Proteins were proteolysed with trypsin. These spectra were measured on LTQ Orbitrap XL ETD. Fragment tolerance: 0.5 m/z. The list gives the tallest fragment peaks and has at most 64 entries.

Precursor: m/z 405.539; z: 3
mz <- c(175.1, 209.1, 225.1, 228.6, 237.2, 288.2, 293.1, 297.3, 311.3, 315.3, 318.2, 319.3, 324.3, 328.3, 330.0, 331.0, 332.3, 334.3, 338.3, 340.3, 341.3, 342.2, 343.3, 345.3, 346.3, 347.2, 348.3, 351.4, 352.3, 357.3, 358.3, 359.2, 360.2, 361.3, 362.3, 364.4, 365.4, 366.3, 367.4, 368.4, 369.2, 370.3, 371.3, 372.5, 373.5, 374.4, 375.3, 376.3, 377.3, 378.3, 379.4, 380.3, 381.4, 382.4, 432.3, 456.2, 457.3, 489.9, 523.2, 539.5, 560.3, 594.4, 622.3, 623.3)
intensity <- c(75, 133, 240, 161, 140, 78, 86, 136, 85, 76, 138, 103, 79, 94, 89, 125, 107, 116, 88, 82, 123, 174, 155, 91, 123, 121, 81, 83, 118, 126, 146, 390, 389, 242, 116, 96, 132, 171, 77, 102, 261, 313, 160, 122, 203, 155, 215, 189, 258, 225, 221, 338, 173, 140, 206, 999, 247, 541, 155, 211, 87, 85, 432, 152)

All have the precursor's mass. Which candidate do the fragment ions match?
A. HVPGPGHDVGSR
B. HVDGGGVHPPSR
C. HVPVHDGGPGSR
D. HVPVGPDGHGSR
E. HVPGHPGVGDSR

Select B (HVDGGGVHPPSR).

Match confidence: very high
Annotation: y1+ 175.1, a2+ 209.1, b2+ 237.2, a3+ 324.3, b3+ 352.3, y3+ 359.2, y7++ 375.3, b8++ 380.3, y9++ 432.3, y4+ 456.2, y4+ M+1 457.3, y10++ 489.9, b6+ 523.2, y11++ 539.5, b7+ 622.3, b7+ M+1 623.3